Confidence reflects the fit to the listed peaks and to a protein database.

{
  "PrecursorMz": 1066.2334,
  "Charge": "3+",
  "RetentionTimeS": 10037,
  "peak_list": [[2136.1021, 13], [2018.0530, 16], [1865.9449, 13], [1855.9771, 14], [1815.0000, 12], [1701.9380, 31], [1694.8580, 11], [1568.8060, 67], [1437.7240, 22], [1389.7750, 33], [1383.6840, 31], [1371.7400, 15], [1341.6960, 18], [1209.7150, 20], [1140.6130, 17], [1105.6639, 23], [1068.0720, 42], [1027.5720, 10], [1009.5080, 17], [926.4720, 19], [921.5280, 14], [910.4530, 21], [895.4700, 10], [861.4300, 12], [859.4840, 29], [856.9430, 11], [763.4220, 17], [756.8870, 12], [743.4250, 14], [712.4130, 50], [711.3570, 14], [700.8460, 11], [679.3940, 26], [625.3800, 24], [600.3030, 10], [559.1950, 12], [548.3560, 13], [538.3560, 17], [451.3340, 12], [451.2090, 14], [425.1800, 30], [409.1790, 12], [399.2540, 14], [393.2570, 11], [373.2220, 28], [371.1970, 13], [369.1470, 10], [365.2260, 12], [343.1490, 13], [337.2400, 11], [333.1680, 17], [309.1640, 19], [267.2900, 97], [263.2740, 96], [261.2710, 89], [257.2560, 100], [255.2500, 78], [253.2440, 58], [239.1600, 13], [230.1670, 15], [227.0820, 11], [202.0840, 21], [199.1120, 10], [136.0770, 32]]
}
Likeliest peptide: [TMTpro]-LEESYTLNSNLGSLGVQDLFSSSK[TMTpro] 0.90
Modified residues: a TMTpro tag on the N-terminus and a TMTpro tag on K24 | Share of listed intensity explained: 24% | Cleavages seen: 10 of 23 | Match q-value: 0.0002 | From protein: Leukocyte elastase inhibitor (Serpinb1, G3GWX6) | Protein's organism: Cricetulus griseus
Fragment ions: 136.0770 imm(Y), 538.3560 y2, 625.3800 y3, 712.4130 y4, 763.4220 b4, 859.4840 y5, 926.4720 b5, 1009.5080 b6-H2O, 1140.6130 b7, 1341.6960 b9, 1371.7400 y10, 1437.7240 b10-H2O, 1568.8060 b11, 1694.8580 b13-H2O, 1855.9771 y15, 1865.9449 b15-NH3

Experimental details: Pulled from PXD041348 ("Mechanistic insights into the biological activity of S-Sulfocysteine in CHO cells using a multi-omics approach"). Organism of origin: Cricetulus griseus. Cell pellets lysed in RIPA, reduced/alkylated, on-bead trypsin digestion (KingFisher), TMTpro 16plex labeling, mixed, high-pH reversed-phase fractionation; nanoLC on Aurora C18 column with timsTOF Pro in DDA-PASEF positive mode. The sample: run type: fraction series; strain: CHO-K1 GS; material: cells; extract: tryptic peptides, high pH reversed-phase fraction; fraction: fraction 3. For digestion, trypsin was used. Which instrument? timsTOF Pro.